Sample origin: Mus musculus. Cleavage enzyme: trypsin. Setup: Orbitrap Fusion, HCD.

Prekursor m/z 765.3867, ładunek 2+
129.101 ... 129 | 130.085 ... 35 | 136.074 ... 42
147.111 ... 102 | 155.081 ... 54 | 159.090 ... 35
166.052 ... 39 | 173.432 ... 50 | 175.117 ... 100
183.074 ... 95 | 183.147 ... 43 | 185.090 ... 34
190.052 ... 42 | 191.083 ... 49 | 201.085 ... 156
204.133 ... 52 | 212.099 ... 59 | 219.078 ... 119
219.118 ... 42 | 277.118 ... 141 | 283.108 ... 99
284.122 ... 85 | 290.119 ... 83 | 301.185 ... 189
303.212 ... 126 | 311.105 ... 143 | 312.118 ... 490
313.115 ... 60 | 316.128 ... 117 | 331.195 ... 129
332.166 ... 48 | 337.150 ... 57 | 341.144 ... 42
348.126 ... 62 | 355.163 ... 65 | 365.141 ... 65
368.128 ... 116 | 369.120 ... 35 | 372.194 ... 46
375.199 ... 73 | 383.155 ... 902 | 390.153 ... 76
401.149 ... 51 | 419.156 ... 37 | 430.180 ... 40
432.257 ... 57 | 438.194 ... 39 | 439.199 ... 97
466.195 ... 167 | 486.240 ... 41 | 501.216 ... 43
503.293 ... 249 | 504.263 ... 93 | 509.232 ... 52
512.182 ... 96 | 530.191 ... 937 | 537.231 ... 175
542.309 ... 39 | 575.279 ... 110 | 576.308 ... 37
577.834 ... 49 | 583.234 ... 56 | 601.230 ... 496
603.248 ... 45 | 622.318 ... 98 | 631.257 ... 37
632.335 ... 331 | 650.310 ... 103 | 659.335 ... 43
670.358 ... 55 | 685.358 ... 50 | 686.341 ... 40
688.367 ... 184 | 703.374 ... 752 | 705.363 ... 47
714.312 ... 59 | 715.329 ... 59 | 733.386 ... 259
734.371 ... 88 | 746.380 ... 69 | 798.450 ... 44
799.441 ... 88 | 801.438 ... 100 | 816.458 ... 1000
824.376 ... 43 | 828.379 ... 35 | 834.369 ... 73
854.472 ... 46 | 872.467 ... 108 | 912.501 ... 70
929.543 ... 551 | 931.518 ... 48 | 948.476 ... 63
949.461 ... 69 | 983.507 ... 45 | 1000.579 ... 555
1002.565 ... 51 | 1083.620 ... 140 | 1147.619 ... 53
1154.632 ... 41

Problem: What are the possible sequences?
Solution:
#1 [-17.0265]-QAEAM[+15.9949]ALLAEAERK - 99%

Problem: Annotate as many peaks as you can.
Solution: 129.101 (y1-H2O) | 130.085 (y1-NH3) | 147.111 (y1) | 155.081 (a2) | 166.052 (b2-NH3) | 183.074 (b2) | 191.083 (int AM[+15.9949]-CO) | 201.085 (int AE) | 219.078 (int AM[+15.9949]) | 284.122 (a3) | 290.119 (int AM[+15.9949]A) | 303.212 (y2) | 312.118 (b3) | 332.166 (int M[+15.9949]AL) | 355.163 (a4) | 365.141 (b4-H2O) | 383.155 (b4) | 419.156 (int AEAM[+15.9949]) | 432.257 (y3) | 466.195 (b5-CH4SO) | 503.293 (y4) | 512.182 (b5-H2O) | 530.191 (b5) | 537.231 (b6-CH4SO) | 601.230 (b6) | 632.335 (y5) | 650.310 (b7-CH4SO) | 685.358 (y6-H2O) | 686.341 (y6-NH3) | 703.374 (y6) | 714.312 (b7) | 733.386 (parent-CH4SO^2) | 798.450 (y7-H2O) | 816.458 (y7) | 929.543 (y8) | 1000.579 (y9) | 1083.620 (y10-CH4SO) | 1147.619 (y10)

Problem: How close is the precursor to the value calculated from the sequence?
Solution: The mass error is +2.2 ppm, as the calculated m/z is 765.3850.

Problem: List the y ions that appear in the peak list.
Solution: y1, y2, y3, y4, y5, y6, y7, y8, y9 and y10.

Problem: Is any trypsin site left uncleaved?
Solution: 1, located after R13.